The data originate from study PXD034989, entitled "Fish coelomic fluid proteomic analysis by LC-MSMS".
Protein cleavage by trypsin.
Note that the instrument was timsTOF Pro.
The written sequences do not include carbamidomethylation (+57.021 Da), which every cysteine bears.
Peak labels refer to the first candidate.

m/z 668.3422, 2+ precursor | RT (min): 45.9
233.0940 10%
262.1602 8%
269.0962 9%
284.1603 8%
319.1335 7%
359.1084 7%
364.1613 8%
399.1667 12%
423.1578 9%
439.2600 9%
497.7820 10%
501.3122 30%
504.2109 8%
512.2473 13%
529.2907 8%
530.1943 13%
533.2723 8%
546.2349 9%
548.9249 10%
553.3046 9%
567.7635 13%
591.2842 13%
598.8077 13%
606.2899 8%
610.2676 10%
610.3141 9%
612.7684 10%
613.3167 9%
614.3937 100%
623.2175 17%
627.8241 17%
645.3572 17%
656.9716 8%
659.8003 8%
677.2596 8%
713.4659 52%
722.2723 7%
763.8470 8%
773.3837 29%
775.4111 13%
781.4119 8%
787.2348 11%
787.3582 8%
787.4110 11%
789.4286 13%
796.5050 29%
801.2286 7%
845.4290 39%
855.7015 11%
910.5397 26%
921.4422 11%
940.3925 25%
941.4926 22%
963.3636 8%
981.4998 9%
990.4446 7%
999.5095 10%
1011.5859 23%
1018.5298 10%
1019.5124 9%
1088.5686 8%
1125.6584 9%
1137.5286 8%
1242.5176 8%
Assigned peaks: {"a2": 233.0940, "y4": 501.3122, "y9-H2O²⁺": 529.2907, "y5": 614.3937, "b5": 623.2175, "y6": 713.4659, "b6": 722.2723, "y7-CH4SO": 796.5050, "y8-CH4SO": 910.5397, "y9-CH4SO": 1011.5859}
Top candidate: METNM[Oxidation]VIINVR - 0.60; M[Oxidation]ETNMVIINVR - 0.30